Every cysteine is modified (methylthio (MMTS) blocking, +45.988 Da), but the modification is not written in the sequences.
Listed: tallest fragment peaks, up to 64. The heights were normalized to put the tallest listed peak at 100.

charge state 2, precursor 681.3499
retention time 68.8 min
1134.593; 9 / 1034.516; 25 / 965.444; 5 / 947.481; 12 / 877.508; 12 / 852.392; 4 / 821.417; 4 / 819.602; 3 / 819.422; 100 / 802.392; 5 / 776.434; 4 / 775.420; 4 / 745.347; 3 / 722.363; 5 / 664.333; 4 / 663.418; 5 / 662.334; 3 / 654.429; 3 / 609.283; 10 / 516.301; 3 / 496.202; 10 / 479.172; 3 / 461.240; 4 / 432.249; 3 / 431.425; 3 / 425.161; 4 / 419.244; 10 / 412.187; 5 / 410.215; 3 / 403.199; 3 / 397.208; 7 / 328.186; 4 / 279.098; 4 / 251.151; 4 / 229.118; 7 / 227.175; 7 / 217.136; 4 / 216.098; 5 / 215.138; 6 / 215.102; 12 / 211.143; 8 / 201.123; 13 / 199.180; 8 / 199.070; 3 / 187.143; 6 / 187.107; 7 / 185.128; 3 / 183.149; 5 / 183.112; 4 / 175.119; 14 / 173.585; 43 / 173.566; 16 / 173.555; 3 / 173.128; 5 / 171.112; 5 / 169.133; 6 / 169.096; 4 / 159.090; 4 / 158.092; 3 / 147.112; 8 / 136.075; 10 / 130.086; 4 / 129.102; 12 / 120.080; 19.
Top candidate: VDLSQPLIATCR
P(correct): 99%
Formula: C57H100N16O18S2
Calculated monoisotopic mass: 1360.6843 Da
Intensity explained: 53%
Cleavages seen: 9 of 11
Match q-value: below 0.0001
Precursor neutral mass: 1360.685 Da
Order taken from the database: V1-D2, T10-C11
Fragment assignments: 175.119 is y1; 425.161 is y3; 496.202 is y4; 609.283 is y5; 722.363 is y6; 819.422 is y7; 410.215 is y7++; 947.481 is y8; 1034.516 is y9; 215.102 is b2; 328.186 is b3; 158.092 is y1-NH3; 479.172 is y4-NH3; 802.392 is y7-NH3; 397.208 is b4-H2O; 187.107 is a2; 173.128 is int. LS-CO; 183.112 is int. LS-H2O; 183.149 is int. PL-CO; 185.128 is int. IA; 199.180 is int. LI-CO; 201.123 is int. LS; 211.143 is int. PL; 216.098 is int. SQ; 227.175 is int. LI; 229.118 is int. DL

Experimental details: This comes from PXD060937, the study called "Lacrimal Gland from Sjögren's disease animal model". Derived from Mus musculus. Sample conditions: material: lacrimal gland; strain: NOR/LtJ (NOD-derived); health: Sjögren's disease model (dry eye); time: 38 weeks of age; extract: urea lysate, S-Trap tryptic digest. The protein sample was treated with trypsin for digestion. The instrument was Orbitrap Fusion ETD, and the fragmentation method was HCD.